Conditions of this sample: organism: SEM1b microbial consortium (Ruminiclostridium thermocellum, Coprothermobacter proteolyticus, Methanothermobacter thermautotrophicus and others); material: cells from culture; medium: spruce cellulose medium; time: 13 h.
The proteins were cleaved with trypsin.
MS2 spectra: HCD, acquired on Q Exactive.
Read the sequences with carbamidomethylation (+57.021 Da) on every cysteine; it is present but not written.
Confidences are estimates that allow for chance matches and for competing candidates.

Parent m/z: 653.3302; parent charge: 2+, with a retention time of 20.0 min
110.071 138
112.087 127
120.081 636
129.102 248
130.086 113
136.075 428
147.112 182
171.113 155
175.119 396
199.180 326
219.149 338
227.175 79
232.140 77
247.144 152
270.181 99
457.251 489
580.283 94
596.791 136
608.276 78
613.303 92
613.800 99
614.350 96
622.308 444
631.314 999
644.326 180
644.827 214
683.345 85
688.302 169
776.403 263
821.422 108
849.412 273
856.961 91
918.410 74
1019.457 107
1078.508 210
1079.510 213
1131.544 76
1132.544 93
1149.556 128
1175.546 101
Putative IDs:
- IGVTMVPEGPAGR with a sodium ion in place of a proton (+21.982 Da) (unlocalised) | 0.90
Protein's organism: Acetivibrio thermocellus
Identified fragments:
457.251 → y5
175.119 → y1
849.412 → b8
644.827 → precursor-H2O++ iso1
644.326 → precursor-H2O++
688.302 → y7-NH3
171.113 → b2
596.791 → y12++
112.087 → immonium R-NH3
821.422 → a8
1019.457 → y10-NH3
1175.546 → y12-NH3
270.181 → b3
1132.544 → b12 iso1
608.276 → y6
232.140 → y2
1131.544 → b12
918.410 → y9-NH3